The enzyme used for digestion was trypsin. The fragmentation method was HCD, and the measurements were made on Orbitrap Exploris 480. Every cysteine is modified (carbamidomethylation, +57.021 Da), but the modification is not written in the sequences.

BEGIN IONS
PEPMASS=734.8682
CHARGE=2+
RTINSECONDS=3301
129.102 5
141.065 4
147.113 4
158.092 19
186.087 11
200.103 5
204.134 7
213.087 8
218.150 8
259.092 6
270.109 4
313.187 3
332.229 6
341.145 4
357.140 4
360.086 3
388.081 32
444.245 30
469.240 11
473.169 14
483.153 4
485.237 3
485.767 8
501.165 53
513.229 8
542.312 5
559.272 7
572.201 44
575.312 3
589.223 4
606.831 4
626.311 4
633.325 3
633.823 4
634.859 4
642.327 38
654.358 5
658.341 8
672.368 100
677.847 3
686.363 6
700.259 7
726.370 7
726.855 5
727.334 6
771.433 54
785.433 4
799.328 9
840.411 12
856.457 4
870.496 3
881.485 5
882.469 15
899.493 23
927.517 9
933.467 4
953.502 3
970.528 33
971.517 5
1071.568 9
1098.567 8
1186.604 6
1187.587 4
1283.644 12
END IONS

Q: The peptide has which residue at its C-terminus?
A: K = lysine.

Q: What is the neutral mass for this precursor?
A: By the relation M = (m/z − 1.00728) × 2, M is 1467.722 Da.

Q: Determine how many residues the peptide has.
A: The peptide is 15 residues long.

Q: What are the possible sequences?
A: NAPDGSGVIVDPEAK - high, 99%

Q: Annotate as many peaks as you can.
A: y(1) = 147.113, y(2) = 218.150, y(4) = 444.245, y(5) = 559.272, y(6) = 658.341, y(8) = 870.496, y(9) = 927.517, y(11) = 1071.568, y(12) = 1186.604, y(13) = 1283.644, y(13)(2+) = 642.327, y(14)(2+) = 677.847, b(2) = 186.087, y(1)-H2O = 129.102, y(13)-H2O(2+) = 633.325, a(2) = 158.092, internal PDG = 270.109, internal APDG = 341.145, internal PDGS = 357.140, internal PDGSGV = 513.229, y(13)-H2O(2+) iso1 = 633.823

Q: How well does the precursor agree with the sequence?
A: The calculated value is m/z 734.8675, and the resulting error is +0.9 ppm.

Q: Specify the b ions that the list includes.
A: b2.

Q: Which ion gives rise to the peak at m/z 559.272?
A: The peak at m/z 559.272 is the ion y(5), which here means the last 5 residues (DPEAK), charge 1+.

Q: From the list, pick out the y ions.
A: y1, y2, y4, y5, y6, y8, y9, y11, y12, y13 and y14.